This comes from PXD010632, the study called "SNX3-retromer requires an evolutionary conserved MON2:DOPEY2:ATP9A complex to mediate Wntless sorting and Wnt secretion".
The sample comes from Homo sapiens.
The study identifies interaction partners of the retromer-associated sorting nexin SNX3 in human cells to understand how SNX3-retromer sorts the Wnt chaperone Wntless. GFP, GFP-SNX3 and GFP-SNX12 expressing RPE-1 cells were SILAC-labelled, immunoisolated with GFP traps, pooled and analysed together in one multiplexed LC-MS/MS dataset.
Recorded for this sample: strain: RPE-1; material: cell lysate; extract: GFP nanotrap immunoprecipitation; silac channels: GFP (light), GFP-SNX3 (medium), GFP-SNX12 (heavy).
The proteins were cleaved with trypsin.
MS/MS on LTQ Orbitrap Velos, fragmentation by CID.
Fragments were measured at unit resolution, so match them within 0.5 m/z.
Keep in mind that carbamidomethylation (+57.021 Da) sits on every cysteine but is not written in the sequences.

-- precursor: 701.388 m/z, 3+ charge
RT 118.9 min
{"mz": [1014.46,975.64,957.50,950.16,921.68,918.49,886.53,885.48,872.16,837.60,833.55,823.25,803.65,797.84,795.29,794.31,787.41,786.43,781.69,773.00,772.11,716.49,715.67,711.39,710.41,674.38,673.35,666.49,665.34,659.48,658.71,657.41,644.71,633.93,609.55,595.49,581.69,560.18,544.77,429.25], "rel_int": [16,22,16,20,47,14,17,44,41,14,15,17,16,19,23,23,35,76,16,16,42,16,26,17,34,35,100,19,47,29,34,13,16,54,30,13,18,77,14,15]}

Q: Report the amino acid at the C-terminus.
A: K, that is, lysine.

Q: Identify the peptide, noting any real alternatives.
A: FLVHNVK(+8)ELEVLLMCNK(+8) [high, 99%]

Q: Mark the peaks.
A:
y5 673.35
y4 560.18
y6 786.43
y15²⁺ 921.68
y7 885.48
b13²⁺ 772.11
y14²⁺ 872.16
y6 iso1 787.41
y5 iso1 674.38
b11²⁺ 658.71
b6 710.41
b10²⁺ 609.55
b12²⁺ 715.67
b8 975.64
y7 iso1 886.53
b6 iso1 711.39
b8-H2O 957.50
y13²⁺ 803.65
y8 1014.46
y3 429.25
b14²⁺ 837.60
b9²⁺ 544.77